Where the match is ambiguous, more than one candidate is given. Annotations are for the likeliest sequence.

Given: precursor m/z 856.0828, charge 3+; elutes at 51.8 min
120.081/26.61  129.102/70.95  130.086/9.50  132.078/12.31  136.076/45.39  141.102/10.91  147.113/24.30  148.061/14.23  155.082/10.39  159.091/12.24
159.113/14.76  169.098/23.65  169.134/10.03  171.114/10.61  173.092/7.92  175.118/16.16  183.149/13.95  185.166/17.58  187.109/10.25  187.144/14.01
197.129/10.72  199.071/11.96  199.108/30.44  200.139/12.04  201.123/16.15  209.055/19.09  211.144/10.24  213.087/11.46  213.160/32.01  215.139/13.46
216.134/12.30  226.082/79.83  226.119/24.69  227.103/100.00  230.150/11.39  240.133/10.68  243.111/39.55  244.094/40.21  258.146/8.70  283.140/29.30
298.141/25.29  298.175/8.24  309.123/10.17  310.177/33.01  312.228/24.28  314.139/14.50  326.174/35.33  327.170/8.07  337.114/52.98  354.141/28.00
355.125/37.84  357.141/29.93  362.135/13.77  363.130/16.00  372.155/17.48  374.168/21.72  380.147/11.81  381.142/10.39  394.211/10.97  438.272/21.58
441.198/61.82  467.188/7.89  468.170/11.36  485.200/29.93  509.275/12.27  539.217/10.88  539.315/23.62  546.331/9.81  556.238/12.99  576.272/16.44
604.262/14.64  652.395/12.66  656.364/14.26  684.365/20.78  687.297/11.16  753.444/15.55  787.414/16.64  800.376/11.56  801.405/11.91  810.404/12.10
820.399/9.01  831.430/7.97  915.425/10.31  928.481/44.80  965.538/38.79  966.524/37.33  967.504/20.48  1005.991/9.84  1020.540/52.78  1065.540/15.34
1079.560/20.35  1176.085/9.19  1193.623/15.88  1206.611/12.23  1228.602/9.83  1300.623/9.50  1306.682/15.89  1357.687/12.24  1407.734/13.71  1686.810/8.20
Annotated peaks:
129.102  y1-H2O
130.086  y1-NH3
136.076  immonium Y
147.113  y1
310.177  y2
357.141  b3
438.272  y3
467.188  b4-H2O
468.170  b4-NH3
485.200  b4
539.217  b5-NH3
539.315  y4
556.238  b5
652.395  y5
753.444  y6
965.538  y8
1005.991  y17 2+
1079.560  y9
1193.623  y10
1306.682  y11
1407.734  y12
Best hit: (ac)-AENQAPEVDYTLNNPDTLTKYK (confidence 99%)
Calculated monoisotopic mass: 2565.2235 Da
Precursor error: +1.2 ppm
Bonds covered: 14 of 21
Residues the ladder does not order: A1-N3, P6-Y10, P15-D16

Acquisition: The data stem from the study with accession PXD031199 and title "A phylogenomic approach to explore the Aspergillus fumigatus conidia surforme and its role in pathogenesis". Sample details: material: conidial surface peptides (trypsin shaving); medium: potato dextrose agar. The proteins were cleaved with trypsin. The peptides were measured on Q Exactive HF.